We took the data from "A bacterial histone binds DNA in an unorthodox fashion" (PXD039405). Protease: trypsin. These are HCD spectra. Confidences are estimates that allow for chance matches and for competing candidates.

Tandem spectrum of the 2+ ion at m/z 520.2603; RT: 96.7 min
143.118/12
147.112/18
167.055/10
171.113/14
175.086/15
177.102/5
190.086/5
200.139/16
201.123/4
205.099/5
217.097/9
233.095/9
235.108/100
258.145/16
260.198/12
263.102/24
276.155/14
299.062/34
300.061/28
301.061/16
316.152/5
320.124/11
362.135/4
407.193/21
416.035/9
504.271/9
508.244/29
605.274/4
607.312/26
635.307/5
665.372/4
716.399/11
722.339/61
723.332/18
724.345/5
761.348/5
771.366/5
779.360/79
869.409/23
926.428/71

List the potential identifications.
  LGFDVTMEK	0.99

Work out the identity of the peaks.
a2 (143.118) | y1 (147.112) | b2 (171.113) | y2-H2O (258.145) | y2 (276.155) | internal DVT (316.152) | internal GFD (320.124) | internal TME (362.135) | y3 (407.193) | y4 (508.244) | y5 (607.312) | y6 (722.339) | y7 (869.409) | y8 (926.428)

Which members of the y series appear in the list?
y1, y2, y3, y4, y5, y6, y7 and y8.

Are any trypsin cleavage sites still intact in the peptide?
Missed sites: 0.

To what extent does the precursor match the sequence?
The calculated m/z is 520.2601, so the error is +0.4 ppm.

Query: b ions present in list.
b2.